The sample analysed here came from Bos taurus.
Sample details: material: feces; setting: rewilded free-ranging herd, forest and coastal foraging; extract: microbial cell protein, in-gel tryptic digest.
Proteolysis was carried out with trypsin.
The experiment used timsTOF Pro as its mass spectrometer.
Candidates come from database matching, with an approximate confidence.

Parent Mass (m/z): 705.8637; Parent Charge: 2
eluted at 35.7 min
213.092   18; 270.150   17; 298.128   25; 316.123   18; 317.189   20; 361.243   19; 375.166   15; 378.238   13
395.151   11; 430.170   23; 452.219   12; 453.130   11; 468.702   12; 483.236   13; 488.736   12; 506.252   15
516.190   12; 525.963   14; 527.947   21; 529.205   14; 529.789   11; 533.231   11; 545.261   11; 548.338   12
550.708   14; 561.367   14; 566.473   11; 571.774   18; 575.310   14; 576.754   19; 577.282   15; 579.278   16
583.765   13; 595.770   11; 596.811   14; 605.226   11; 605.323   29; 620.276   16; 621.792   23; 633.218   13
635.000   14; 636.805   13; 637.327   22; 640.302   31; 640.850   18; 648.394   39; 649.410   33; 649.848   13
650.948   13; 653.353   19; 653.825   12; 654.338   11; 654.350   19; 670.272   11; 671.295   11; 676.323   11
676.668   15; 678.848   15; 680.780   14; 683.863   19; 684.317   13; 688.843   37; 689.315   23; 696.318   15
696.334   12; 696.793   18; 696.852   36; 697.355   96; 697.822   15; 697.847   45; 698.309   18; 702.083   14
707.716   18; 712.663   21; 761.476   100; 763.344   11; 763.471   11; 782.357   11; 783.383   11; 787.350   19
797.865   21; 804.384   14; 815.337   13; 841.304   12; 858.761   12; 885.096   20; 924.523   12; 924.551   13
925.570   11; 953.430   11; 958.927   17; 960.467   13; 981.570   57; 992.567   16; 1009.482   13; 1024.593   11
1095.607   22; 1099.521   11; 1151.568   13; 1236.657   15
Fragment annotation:
361.243  y3 +TIK
561.367  y5 +TV
648.394  y6 +S
761.476  y7 +L
924.551  y8 +Y
981.570  y9 +G
1095.607  y10 +N
605.323  y11(2+) +N
316.123  b3 +NSN
430.170  b4 +N
763.344  b7 +GYL
596.811  y11-17(2+)
633.218  b6-17
696.852  precursor-18(2+)
697.355  precursor-17(2+)
Peptide call: NSNNGYLSTVTIK [0.99]
Modified residues: none; Bond coverage: 8 of 12; Organism: Bos taurus